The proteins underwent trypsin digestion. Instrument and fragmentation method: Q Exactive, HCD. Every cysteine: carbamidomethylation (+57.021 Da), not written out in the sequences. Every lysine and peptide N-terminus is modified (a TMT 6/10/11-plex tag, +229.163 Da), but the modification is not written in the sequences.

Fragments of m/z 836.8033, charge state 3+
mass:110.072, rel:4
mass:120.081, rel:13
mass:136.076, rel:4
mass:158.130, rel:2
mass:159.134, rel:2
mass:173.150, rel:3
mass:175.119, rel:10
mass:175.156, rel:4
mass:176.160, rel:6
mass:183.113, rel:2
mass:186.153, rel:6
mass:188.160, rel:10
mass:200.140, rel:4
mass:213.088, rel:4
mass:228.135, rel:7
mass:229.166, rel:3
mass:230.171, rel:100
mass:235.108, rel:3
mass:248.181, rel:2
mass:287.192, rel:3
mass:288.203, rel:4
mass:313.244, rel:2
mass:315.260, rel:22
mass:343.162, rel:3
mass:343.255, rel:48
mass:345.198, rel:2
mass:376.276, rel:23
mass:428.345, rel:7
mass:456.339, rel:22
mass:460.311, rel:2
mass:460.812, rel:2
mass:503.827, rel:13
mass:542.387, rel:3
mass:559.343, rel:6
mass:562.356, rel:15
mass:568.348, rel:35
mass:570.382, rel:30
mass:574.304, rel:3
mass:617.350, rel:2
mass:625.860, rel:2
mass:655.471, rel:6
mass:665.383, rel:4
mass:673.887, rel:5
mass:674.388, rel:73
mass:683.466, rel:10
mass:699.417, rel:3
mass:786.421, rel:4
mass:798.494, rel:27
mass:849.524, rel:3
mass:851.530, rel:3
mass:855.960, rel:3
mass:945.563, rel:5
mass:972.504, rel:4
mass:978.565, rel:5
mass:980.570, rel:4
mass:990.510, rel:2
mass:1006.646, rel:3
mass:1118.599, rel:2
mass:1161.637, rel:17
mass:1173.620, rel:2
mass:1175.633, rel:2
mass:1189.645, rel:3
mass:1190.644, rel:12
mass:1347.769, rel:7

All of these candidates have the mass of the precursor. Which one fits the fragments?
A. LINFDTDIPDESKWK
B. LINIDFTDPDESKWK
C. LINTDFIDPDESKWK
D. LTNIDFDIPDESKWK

B fits best.

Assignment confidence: 99%
Ion assignments: [(230.17, "intact tag"), (674.39, "y7++"), (343.26, "b1"), (568.35, "y5++"), (570.38, "b3"), (798.49, "b5"), (376.28, "y1"), (315.26, "a1"), (456.34, "b2"), (1161.64, "b8"), (562.36, "y2"), (120.08, "immonium F"), (503.83, "y4++"), (683.47, "b4"), (428.35, "a2"), (228.14, "internal-IN"), (1347.77, "y7"), (655.47, "a4"), (559.34, "y5-H2O++"), (945.56, "b6"), (972.50, "internal-PDESKW"), (200.14, "internal-IN-CO"), (786.42, "internal-PDESK"), (665.38, "y7-H2O++"), (213.09, "internal-DP"), (542.39, "a3"), (855.96, "y10++"), (1006.65, "y4"), (343.16, "internal-NID"), (625.86, "y6++"), (460.81, "y3++ 13C"), (460.31, "y3++"), (617.35, "y6-NH3++")]